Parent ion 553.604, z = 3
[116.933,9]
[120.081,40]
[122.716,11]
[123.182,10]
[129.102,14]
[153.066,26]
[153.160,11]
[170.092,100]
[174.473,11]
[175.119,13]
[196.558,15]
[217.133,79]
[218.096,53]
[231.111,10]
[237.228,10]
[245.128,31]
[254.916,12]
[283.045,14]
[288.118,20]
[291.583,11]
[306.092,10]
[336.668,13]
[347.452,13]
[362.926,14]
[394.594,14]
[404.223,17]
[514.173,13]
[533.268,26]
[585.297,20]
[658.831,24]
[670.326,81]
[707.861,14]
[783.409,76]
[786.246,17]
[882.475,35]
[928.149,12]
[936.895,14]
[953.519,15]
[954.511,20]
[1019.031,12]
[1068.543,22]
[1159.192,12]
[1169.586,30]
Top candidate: NMPFTDAVIHETQR
Conf.: 99%
Other candidates: none found
Chemical formula: C71H111N21O23S
Theoretical neutral mass: 1657.7882 Da
Explained intensity: 57%
Bond coverage: 10 of 13
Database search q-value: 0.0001
Neutral mass: 1657.790 Da
Residues whose order the peaks leave open: N1-P3, T12-Q13
Explained peaks: 120.081 imm(F), 175.119 y1, 217.133 internal PF-CO, 218.096 a2, 245.128 internal PF, 288.118 internal TDA, 404.223 y3, 533.268 y4, 585.297 y10^2, 658.831 y11^2, 670.326 y5, 783.409 y6, 882.475 y7, 953.519 y8, 1068.543 y9, 1169.586 y10

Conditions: Sample origin: Sparus aurata. Conditions of this sample: material: liver; trial: overcrowding; time: 54 days. The proteins underwent trypsin digestion. Measurements were performed with Q Exactive as the instrument.